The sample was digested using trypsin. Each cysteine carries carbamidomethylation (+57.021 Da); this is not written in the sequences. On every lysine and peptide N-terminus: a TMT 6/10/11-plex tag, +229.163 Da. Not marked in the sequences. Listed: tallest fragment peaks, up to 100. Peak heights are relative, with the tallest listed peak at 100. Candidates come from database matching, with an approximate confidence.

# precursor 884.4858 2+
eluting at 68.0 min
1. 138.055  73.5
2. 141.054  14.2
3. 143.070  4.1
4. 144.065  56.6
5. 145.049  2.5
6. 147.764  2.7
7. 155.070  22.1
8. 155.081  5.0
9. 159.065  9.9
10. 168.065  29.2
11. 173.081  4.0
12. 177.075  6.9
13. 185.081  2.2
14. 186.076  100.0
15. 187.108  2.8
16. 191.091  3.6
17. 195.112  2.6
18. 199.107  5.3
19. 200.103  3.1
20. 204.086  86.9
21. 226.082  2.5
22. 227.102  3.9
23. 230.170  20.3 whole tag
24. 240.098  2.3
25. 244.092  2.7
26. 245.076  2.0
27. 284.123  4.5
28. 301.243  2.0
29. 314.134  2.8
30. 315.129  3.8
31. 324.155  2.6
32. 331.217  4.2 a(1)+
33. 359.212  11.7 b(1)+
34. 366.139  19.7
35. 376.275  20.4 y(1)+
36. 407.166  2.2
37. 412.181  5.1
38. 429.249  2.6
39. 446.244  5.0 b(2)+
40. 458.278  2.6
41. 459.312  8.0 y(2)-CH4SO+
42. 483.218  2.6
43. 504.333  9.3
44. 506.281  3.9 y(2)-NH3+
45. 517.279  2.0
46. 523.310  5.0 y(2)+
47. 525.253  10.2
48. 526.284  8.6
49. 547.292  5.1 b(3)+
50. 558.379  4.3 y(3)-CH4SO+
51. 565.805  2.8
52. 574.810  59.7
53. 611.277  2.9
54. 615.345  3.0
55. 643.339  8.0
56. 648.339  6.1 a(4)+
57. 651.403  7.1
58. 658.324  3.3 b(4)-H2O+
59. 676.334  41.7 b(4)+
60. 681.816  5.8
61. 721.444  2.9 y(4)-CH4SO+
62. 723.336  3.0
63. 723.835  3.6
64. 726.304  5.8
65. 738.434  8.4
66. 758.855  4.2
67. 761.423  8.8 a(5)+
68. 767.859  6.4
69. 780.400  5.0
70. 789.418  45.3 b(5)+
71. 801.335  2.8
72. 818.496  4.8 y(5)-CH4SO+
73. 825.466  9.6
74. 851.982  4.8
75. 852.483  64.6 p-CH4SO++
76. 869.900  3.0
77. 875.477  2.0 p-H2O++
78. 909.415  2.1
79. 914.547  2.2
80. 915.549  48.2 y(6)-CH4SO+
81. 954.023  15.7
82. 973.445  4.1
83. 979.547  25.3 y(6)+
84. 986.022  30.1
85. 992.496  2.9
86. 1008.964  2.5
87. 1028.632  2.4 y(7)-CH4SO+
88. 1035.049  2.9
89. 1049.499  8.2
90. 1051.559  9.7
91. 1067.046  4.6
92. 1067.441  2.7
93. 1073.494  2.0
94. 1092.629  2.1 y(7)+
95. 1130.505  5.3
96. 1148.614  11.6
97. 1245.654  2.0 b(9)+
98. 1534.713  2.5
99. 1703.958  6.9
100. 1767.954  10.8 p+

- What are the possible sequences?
  * ESTEIPPYVM(ox)K (99%)

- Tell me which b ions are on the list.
  b1, b2, b3, b4, b5 and b9.

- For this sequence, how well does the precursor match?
  Theory gives m/z 884.4838; the error is then +2.3 ppm.

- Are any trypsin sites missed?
  There are none.

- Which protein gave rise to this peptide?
  TM2 domain-containing protein 3 (TM2D3, Q9BRN9), residues 57 to 67.